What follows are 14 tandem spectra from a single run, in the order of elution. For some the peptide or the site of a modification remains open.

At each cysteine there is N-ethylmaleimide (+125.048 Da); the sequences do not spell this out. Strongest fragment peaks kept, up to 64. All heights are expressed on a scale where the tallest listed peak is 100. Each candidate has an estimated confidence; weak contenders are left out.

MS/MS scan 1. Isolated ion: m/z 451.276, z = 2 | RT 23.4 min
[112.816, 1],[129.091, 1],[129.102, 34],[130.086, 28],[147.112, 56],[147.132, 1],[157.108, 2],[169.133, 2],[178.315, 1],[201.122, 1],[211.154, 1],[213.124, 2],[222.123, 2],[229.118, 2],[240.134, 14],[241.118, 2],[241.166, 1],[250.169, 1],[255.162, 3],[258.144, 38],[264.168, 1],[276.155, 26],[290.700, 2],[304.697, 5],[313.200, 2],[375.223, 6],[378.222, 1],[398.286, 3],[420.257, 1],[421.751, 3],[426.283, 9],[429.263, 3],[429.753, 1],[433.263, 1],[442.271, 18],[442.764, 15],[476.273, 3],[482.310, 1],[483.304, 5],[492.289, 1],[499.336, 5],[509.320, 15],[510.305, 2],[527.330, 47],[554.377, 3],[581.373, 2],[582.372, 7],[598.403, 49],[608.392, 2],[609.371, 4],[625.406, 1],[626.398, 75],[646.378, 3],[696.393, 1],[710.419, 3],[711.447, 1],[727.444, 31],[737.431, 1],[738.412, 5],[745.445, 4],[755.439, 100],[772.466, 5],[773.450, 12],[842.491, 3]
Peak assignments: 129.102 y1-H2O, 130.086 y1-NH3, 147.112 y1, 201.122 TV internal, 229.118 VE internal, 255.162 b5-H2O^2, 258.144 y2-H2O, 264.168 b5^2, 276.155 y2, 304.697 b6-H2O^2, 313.200 b3, 375.223 y3, 378.222 b7^2, 398.286 a4, 426.283 b4, 442.271 parent-H2O^2, 442.764 parent-NH3^2, 476.273 y4, 499.336 a5, 509.320 b5-H2O, 510.305 b5-NH3, 527.330 b5, 598.403 a6, 608.392 b6-H2O, 609.371 b6-NH3, 626.398 b6, 646.378 y6, 727.444 a7, 737.431 b7-H2O, 738.412 b7-NH3, 745.445 y7, 755.439 b7
ID: RVGLTVEK 99%
Calculated mass: 900.5393 Da; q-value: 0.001

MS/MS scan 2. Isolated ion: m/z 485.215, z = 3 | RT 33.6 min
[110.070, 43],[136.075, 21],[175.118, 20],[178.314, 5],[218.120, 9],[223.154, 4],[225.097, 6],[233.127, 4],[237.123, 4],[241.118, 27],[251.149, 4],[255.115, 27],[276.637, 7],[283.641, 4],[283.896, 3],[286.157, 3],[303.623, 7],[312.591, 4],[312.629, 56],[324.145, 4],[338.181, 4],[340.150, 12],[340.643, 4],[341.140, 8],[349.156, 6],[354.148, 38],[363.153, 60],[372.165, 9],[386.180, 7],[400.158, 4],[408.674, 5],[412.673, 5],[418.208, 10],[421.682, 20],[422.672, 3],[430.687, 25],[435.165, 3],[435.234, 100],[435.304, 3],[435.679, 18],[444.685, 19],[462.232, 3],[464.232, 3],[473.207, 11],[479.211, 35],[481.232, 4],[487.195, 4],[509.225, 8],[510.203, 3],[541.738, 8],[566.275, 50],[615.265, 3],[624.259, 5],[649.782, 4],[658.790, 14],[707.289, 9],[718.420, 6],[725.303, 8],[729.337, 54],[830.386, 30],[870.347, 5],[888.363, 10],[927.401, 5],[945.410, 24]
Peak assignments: 110.070 immonium H, 136.075 immonium Y, 175.118 y1, 218.120 y3^2, 225.097 b2, 255.115 b4^2, 283.641 y4^2, 303.623 b5-H2O^2, 312.629 b5^2, 338.181 y2, 354.148 b6-H2O^2, 363.153 b6^2, 372.165 b3, 400.158 FHD internal, 418.208 y3-NH3, 435.234 y3, 435.679 b7-H2O^2, 444.685 b7^2, 473.207 y7^2, 479.211 parent-H2O^3, 481.232 a4, 487.195 SFHD internal, 509.225 b4, 510.203 b8^2, 541.738 y8^2, 566.275 y4, 615.265 y9^2, 649.782 y10-H2O^2, 658.790 y10^2, 707.289 b6-H2O, 725.303 b6, 729.337 y5, 830.386 y6, 870.347 b7-H2O, 888.363 b7, 927.401 y7-H2O, 945.410 y7
ID: HSFHDTYMPYR 99%
Calculated mass: 1452.6245 Da; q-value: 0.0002

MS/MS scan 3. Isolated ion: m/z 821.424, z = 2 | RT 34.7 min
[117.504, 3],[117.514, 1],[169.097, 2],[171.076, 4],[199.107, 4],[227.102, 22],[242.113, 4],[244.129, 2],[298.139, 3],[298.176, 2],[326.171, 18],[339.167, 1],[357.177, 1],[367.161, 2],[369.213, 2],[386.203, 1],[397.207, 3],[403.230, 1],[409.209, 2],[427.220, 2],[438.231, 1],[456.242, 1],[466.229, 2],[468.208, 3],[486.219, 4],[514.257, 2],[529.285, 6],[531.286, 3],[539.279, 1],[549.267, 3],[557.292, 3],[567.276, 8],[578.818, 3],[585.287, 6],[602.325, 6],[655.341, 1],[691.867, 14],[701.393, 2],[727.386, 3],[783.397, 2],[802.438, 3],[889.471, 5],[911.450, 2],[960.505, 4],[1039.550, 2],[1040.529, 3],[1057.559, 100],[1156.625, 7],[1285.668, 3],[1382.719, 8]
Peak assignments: 169.097 AP internal, 171.076 b2-H2O, 199.107 PE-CO internal, 227.102 PE internal, 242.113 b3-H2O, 298.139 APE internal, 326.171 PEV internal, 339.167 b4-H2O, 357.177 b4, 386.203 y3-NH3, 397.207 APEV internal, 403.230 y3, 456.242 PASTV internal, 468.208 b5-H2O, 486.219 b5, 514.257 y4-NH3, 529.285 y10^2, 531.286 y4, 557.292 a6, 567.276 b6-H2O, 578.818 y11^2, 585.287 b6, 602.325 y5, 691.867 y13^2, 701.393 y6, 727.386 y14^2, 802.438 y7, 889.471 y8, 960.505 y9, 1039.550 y10-H2O, 1040.529 b11, 1057.559 y10, 1156.625 y11, 1285.668 y12, 1382.719 y13
ID: TSAPEVPASTVAQQQK 99%
Calculated mass: 1640.8370 Da; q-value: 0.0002

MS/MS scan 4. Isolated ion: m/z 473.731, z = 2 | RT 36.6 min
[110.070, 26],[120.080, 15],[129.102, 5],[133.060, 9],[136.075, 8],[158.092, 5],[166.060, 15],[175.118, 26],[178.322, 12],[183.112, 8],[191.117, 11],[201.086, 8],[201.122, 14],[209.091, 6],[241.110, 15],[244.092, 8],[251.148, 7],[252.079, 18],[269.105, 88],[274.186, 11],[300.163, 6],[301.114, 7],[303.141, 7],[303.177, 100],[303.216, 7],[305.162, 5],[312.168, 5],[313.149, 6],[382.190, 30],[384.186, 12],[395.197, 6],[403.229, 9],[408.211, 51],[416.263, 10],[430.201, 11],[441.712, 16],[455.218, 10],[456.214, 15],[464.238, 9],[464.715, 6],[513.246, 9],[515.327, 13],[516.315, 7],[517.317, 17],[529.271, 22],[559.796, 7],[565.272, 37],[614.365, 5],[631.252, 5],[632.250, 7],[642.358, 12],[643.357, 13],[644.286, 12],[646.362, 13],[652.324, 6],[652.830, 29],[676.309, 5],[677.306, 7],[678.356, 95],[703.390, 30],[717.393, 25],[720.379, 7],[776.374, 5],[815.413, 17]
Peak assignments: 110.070 immonium H, 120.080 immonium F, 158.092 y1-NH3, 175.118 y1, 241.110 a2, 244.092 DQ internal, 251.148 HL internal, 269.105 b2, 303.177 y2, 382.190 b3, 408.211 y6^2, 513.246 HLFD internal, 565.272 y4, 644.286 b5, 678.356 y5, 815.413 y6
ID: MHLFDQR 95%
Calculated mass: 945.4491 Da; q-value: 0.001

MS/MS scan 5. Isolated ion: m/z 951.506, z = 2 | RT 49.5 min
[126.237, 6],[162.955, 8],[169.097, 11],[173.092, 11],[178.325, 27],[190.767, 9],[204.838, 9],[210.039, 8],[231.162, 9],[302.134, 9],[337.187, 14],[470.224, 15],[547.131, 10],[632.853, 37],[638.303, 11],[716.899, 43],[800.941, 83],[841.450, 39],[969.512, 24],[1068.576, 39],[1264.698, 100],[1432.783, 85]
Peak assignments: 169.097 PA internal, 173.092 b2, 302.134 b3, 337.187 PAPA internal, 470.224 b5, 632.853 y12^2, 716.899 y14^2, 800.941 y16^2, 841.450 y8, 969.512 y9, 1068.576 y10, 1264.698 y12, 1432.783 y14
ID: TAEPAPAPVVQPAVQEAAR 90%
Calculated mass: 1901.0007 Da; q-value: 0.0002

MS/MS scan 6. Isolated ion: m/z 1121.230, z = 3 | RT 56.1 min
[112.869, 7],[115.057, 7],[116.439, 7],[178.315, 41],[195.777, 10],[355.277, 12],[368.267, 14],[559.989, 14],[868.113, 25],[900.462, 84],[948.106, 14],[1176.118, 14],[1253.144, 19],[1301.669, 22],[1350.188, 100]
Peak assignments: 1176.118 y21^2, 1253.144 y23^2, 1301.669 y24^2, 1350.188 y25^2
ID: LGSGGGYAPPPGPPPQAQNPFADQVEHAPPVRR 60%; else none of these 40%

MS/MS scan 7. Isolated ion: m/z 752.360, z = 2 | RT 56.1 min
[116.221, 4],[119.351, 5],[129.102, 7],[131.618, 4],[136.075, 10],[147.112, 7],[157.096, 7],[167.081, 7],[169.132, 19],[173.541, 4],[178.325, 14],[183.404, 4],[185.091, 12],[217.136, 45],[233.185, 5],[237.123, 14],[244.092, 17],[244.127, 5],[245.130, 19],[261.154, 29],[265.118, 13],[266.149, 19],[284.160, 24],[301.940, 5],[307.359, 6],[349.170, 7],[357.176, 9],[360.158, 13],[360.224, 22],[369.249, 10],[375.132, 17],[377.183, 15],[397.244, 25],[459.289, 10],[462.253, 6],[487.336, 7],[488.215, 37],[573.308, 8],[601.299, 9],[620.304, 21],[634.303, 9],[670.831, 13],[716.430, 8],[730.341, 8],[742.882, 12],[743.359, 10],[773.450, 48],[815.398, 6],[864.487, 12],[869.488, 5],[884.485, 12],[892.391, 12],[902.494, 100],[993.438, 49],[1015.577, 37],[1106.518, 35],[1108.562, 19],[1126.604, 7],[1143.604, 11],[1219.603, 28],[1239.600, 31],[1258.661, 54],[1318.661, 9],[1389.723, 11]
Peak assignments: 129.102 y1-H2O, 136.075 immonium Y, 147.112 y1, 237.123 a2, 265.118 b2, 487.336 y4, 620.304 y10^2, 670.831 y11^2, 743.359 parent-H2O^2, 864.487 y7, 1108.562 y9, 1239.600 y10
ID: YTMDETFEALRK 90%
Calculated mass: 1502.7075 Da; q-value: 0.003
Further peaks fit a co-eluting peptide: IMDQIEGGSLVVNK, charge 2, m/z 751.90; its peaks: 245.130 b2, 261.154 y2, 360.158 b3, 360.224 y3, 459.289 y4, 488.215 b4, 601.299 b5, 716.430 y7, 730.341 b6, 773.450 y8, 902.494 y9, 1015.577 y10, 1258.661 y12

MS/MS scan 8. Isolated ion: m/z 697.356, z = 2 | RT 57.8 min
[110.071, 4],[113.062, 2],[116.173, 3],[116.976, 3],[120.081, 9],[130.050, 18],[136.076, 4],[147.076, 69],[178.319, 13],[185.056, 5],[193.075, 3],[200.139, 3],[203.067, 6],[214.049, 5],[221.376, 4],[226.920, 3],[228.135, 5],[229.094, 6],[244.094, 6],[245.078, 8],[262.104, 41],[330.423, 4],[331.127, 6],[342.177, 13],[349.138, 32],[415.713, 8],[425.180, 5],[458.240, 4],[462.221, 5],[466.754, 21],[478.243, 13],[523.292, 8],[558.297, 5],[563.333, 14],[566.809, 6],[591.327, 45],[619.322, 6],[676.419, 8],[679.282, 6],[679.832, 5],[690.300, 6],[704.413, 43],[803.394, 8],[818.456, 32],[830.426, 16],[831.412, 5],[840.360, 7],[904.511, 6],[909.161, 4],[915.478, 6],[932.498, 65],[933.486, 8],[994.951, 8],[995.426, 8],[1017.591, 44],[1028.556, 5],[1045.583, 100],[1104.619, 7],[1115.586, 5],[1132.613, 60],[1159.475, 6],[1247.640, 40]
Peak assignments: 120.081 immonium F, 130.050 y1-NH3, 147.076 y1, 185.056 SD-H2O internal, 200.139 LN-CO internal, 203.067 SD internal, 228.135 LN internal, 229.094 NN internal, 244.094 y2-H2O, 245.078 y2-NH3, 262.104 y2, 331.127 y3-H2O, 342.177 LNN internal, 349.138 y3, 458.240 b8-NH3^2, 462.221 y4, 466.754 b8^2, 478.243 b4, 523.292 b9^2, 558.297 b10-NH3^2, 563.333 a5, 566.809 b10^2, 591.327 b5, 676.419 a6, 690.300 y6, 704.413 b6, 803.394 y7, 818.456 b7, 915.478 b8-NH3, 932.498 b8, 1017.591 a9, 1028.556 b9-NH3, 1045.583 b9, 1104.619 a10, 1115.586 b10-NH3, 1132.613 b10, 1247.640 b11
ID: RSSFILNNISDQ 99%
Calculated mass: 1392.6997 Da; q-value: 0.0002

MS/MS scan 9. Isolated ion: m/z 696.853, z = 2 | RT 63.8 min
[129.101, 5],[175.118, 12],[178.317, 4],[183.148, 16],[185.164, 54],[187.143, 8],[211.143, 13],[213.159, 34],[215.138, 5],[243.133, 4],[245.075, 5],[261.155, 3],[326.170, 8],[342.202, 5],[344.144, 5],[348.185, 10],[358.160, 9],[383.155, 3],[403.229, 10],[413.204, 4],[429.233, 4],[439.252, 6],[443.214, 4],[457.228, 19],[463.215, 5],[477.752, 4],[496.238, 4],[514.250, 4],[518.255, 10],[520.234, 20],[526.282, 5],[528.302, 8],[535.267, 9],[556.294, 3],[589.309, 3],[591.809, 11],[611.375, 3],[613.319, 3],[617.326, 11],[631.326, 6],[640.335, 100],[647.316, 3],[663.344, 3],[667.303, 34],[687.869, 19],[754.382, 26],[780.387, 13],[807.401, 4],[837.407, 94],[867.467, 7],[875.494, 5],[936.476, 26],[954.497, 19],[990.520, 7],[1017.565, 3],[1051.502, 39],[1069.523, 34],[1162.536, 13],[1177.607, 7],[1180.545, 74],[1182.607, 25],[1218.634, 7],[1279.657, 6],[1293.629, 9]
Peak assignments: 129.101 y1-H2O, 185.164 a2, 213.159 b2, 215.138 LE-CO internal, 243.133 LE internal, 245.075 ED internal, 261.155 y2, 342.202 b3, 344.144 EDV internal, 348.185 y3, 358.160 LED internal, 429.233 a4, 457.228 b4, 463.215 y4, 520.234 y5, 528.302 a5, 556.294 b5, 613.319 b6, 647.316 y12^2, 667.303 y6, 780.387 y7, 837.407 y8, 936.476 y9, 1051.502 y10, 1162.536 y11-H2O, 1180.545 y11, 1293.629 y12
ID: VLEDVGLFGDSNK 99%
Calculated mass: 1391.6933 Da; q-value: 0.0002
Further peaks fit a co-eluting peptide: LPIDSLHVDLDR, charge 2, m/z 696.88; its peaks: 175.118 y1, 211.143 b2, 403.229 y3, 439.252 b4, 518.255 y4, 526.282 b5, 617.326 y5, 754.382 y6, 867.467 y7, 875.494 b8, 954.497 y8, 990.520 b9, 1069.523 y9, 1182.607 y10, 1218.634 b11, 1279.657 y11

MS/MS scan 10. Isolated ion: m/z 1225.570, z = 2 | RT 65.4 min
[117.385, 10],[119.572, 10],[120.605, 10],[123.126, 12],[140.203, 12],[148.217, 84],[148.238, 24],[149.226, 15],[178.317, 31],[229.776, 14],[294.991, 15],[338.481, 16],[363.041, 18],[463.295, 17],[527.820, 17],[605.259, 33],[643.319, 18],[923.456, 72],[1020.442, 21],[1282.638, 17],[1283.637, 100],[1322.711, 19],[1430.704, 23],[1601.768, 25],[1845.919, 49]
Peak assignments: 605.259 b6, 643.319 y7, 923.456 y20^2, 1020.442 b10, 1283.637 y15, 1430.704 y16, 1601.768 y18, 1845.919 y20
ID: SPYAGEPFGNFPTTAAAGAGAGEGPR 60%; else none of these 40%

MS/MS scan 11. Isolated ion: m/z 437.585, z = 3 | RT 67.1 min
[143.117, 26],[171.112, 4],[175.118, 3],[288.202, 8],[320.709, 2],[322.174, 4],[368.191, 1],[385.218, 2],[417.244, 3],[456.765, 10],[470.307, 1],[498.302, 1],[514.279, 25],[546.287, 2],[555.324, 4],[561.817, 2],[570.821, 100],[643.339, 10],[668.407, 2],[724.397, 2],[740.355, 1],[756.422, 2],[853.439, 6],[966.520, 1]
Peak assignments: 143.117 a2, 171.112 b2, 175.118 y1, 288.202 y2, 322.174 y5^2, 385.218 LDR internal, 417.244 y3, 456.765 y7^2, 498.302 LLDR internal, 514.279 y8^2, 546.287 y4, 555.324 b5, 561.817 y9-H2O^2, 570.821 y9^2, 643.339 y5, 668.407 b6, 756.422 y6
ID: GLLDRIPEELR 99%
Calculated mass: 1309.7354 Da; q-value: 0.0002

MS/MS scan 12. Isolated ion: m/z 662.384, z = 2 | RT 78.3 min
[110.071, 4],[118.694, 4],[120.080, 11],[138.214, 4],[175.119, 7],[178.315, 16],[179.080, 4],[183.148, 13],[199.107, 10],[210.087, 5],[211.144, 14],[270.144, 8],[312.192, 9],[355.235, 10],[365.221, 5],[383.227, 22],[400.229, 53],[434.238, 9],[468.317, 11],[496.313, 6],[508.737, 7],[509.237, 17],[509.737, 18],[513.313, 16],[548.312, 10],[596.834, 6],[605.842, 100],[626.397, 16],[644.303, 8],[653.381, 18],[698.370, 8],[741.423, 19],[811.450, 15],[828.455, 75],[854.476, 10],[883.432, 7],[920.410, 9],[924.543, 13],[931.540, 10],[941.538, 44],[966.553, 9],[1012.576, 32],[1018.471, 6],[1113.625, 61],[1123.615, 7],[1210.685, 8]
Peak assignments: 175.119 y1, 183.148 a2, 199.107 PT internal, 211.144 b2, 270.144 PTA internal, 312.192 b3, 355.235 a4, 365.221 b4-H2O, 383.227 b4, 400.229 y3, 468.317 a5, 496.313 b5, 513.313 y4, 548.312 y10-H2O^2, 596.834 y11-H2O^2, 605.842 y11^2, 626.397 y5, 653.381 parent-H2O^2, 698.370 b7, 741.423 y6, 811.450 b8, 828.455 y7, 924.543 b9, 941.538 y8, 1012.576 y9, 1113.625 y10, 1210.685 y11
ID: LPTALSDLLPQR 99%
Calculated mass: 1322.7558 Da; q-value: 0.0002

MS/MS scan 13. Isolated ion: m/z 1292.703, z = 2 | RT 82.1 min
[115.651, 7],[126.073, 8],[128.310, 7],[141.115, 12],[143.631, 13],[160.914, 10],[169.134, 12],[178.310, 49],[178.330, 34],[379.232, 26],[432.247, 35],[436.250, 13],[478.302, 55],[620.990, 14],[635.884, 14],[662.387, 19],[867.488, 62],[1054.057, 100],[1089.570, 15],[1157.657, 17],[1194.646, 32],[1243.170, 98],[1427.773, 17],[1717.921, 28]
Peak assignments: 169.134 a2, 379.232 PPLA internal, 432.247 y4, 478.302 b5, 662.387 b7, 867.488 y8, 1054.057 y21^2, 1089.570 y22^2, 1157.657 b12, 1194.646 y24^2, 1243.170 y25^2, 1717.921 b18
ID: VPPLAPSPSPLTPSAAFSPPLQPTSK 90%
Calculated mass: 2583.3948 Da; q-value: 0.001

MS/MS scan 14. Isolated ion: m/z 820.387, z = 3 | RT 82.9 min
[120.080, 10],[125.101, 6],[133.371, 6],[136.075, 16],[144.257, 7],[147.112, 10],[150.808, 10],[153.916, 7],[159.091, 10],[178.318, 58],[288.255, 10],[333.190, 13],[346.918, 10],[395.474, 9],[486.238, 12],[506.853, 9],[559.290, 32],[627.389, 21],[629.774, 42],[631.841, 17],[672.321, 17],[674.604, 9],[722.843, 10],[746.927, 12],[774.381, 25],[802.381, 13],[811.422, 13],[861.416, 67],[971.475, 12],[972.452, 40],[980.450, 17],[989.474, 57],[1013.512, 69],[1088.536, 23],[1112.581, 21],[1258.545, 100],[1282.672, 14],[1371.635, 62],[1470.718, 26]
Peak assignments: 136.075 immonium Y, 147.112 y1, 159.091 immonium W, 333.190 y2, 486.238 b4, 559.290 y4, 629.774 b10^2, 774.381 y6, 861.416 y7, 971.475 y8-H2O, 972.452 y8-NH3, 980.450 b8, 989.474 y8, 1088.536 y9, 1258.545 b10, 1371.635 b11
ID: LGWEEHLDYDIVQSTNPEWK 99%
Calculated mass: 2458.1441 Da; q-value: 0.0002

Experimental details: The study covers Yarrowia lipolytica and Rhodotorula toruloides. The sample: strain: IFO0880; material: cells; method: label-free data-dependent acquisition, Orbitrap Fusion Lumos. Proteolysis was carried out with trypsin. The fragments were produced by HCD.